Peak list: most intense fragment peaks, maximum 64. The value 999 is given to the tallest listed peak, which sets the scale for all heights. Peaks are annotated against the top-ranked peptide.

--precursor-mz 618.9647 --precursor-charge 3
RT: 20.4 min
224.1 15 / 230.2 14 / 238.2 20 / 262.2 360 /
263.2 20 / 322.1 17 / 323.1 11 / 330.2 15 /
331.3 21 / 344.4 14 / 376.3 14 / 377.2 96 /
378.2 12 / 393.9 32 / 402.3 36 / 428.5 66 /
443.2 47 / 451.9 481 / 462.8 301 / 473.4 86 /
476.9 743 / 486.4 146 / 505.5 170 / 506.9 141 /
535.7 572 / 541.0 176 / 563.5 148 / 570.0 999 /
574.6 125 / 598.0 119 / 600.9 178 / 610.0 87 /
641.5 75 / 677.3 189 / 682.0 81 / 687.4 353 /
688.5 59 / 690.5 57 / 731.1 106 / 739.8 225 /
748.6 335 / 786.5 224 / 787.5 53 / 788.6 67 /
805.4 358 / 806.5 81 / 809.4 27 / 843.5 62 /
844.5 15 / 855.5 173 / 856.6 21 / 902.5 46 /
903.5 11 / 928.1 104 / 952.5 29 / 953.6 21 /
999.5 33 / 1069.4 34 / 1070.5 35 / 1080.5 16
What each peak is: 262.2 [y2 +SR]; 377.2 [y3 +D]; 563.5 [y5 +SV]; 677.3 [y6 +N]; 805.4 [y8 +GA]; 902.5 [y9 +P]; 451.9 [y9²⁺]; 1069.4 [y10 +S[+79.9663]]; 331.3 [b1 +[+229.1629]-T]; 402.3 [b2 +A]; 473.4 [b3 +A]; 687.4 [b5 +DV]; 786.5 [b6 +V]; 690.5 [b12²⁺]; 739.8 [b13²⁺ +V]; 486.4 [y10-H3PO4²⁺]; 1070.5 [y11-H3PO4]; 855.5 [b7-H3PO4]; 952.5 [b8-H3PO4]; 476.9 [b8-H3PO4²⁺]; 505.5 [b9-H3PO4²⁺]; 541.0 [b10-H3PO4²⁺]; 598.0 [b11-H3PO4²⁺]; 641.5 [b12-H3PO4²⁺]; 731.1 [b13-H2O²⁺]; 788.6 [b14-H2O²⁺]; 748.6 [b14-H3PO4²⁺ or y7]; 378.2 [y3 M+1]; 688.5 [b5 M+1]; 787.5 [b6 M+1]; 806.5 [y8 M+1]; 856.6 [b7-H3PO4 M+1]; 903.5 [y9 M+1]
Sequence: [+229.1629]-TAADVVS[+79.9663]PGANSVDSR
Confidence in the match: firm
Other contenders: n/a
Formula: C70[13C]4H125N21[15N]O31P
Error: -0.0 ppm
Protein's organism: Homo sapiens
Neutral mass: 1853.872 Da
Order not shown by the fragments: D4-V5, G9-A10, S15-R16

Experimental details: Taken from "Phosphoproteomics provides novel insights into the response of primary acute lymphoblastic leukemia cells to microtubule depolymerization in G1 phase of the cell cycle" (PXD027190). Organism: Homo sapiens. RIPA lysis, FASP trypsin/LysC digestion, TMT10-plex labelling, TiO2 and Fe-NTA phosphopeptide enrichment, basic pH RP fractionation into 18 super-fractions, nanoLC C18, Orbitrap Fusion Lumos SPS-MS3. Sample conditions: strain: ALL-5 primary acute lymphoblastic leukemia cells; material: cells (G1 phase, elutriated); health: acute lymphoblastic leukemia; medium: Iscove's Modified Dulbecco's Medium with supplements; extract: phosphopeptide enriched (TiO2 and Fe-NTA). The digestion used trypsin. Acquisition was done on Orbitrap Fusion Lumos. MS2 resolution: low (0.5 m/z tolerance).